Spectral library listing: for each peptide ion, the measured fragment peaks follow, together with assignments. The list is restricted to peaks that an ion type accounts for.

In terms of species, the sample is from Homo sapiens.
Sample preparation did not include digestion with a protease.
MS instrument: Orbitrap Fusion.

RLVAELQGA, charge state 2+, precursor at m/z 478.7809
84.044 = 168 immonium E-H2O
86.096 = 617 immonium L/I
90.055 = 120 y1
101.071 = 152 immonium Q
102.055 = 39 immonium E
129.066 = 46 y2-H2O
147.077 = 312 y2
185.165 = 58 internal LV-CO
201.087 = 43 internal AE
213.160 = 59 internal LV
242.150 = 40 internal LQ
257.125 = 61 y3-H2O
258.108 = 70 y3-NH3
275.135 = 56 y3
341.716 = 143 b6^2
369.262 = 85 b3
412.304 = 69 a4
440.299 = 155 b4
541.346 = 299 a5
569.341 = 999 b5
654.431 = 142 a6
682.425 = 622 b6
782.487 = 128 a7
810.483 = 981 b7
867.502 = 316 b8
Estimated probability: 0.99